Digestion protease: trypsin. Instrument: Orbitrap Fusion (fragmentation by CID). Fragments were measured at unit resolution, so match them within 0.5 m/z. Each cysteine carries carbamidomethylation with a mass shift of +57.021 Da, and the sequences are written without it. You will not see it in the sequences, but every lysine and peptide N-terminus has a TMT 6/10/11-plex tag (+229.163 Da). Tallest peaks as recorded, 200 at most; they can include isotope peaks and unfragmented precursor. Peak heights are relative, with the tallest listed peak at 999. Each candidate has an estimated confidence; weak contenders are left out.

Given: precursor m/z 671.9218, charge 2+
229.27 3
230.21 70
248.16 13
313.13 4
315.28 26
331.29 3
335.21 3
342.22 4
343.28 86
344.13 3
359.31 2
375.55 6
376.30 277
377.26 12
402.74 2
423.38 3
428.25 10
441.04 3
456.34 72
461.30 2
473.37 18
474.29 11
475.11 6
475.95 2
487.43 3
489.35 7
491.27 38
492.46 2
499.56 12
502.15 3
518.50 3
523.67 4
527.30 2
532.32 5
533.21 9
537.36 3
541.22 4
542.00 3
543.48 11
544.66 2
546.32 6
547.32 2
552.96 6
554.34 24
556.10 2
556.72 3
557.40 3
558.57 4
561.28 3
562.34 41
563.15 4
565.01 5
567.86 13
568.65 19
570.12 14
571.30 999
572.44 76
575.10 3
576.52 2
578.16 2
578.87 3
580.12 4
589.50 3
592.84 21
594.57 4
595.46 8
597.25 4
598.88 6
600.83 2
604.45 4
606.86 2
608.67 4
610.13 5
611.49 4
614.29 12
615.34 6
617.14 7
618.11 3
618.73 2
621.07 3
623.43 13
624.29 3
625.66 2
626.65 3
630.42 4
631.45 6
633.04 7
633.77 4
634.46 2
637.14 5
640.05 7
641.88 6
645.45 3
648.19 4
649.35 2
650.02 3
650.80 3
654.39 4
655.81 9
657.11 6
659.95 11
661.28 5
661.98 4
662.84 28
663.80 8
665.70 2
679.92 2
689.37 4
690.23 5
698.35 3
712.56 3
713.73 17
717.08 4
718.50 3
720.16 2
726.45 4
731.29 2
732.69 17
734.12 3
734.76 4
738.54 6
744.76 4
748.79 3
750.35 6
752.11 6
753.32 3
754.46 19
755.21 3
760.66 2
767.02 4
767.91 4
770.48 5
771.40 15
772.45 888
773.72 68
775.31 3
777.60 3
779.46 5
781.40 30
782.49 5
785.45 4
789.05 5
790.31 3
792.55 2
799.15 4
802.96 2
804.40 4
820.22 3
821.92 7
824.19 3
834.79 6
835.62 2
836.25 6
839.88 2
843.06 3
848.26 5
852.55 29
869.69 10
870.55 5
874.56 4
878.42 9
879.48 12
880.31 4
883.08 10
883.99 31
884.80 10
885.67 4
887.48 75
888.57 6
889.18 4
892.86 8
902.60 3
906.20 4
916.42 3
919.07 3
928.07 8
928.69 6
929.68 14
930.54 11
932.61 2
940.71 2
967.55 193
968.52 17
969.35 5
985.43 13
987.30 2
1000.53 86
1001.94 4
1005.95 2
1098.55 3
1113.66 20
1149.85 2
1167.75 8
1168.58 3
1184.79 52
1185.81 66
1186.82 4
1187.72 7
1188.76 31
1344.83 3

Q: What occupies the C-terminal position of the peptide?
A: Lysine [K].

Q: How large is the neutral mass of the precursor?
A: 1341.829 Da, where the mass equals 2 times (m/z − 1.00728).

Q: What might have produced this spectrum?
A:
1) LLDPIADK 99%

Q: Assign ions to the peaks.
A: 315.28: a1, 343.28: b1, 376.30: y1, 377.26: y1 13C, 456.34: b2, 491.27: y2, 492.46: y2 13C, 554.34: b3-NH3, 562.34: y3, 563.15: y3 13C, 571.30: b3, 572.44: b3 13C, 662.84: precursor-H2O++, 772.45: y5, 781.40: b5, 782.49: b5 13C, 852.55: b6, 887.48: y6, 888.57: y6 13C, 967.55: b7, 968.52: b7 13C, 1000.53: y7